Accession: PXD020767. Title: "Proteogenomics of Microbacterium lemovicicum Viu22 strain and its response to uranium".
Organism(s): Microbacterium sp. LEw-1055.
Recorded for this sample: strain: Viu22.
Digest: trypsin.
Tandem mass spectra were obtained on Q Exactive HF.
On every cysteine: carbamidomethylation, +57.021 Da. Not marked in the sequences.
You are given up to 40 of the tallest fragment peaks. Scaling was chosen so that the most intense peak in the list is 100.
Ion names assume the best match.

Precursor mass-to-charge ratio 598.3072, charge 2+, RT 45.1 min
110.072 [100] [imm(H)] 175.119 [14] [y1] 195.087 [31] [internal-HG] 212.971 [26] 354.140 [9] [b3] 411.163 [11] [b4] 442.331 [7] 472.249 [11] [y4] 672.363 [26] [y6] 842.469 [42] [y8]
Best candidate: DTHGLSLPAER
Match confidence: 99%
Modified residues: none
Molecular formula: C50H82N16O18
Monoisotopic mass: 1194.5993 Da
Error: +0.5 ppm
Neutral mass: 1194.600 Da
Residues the ladder does not order: D1-H3, S6-L7, P8-E10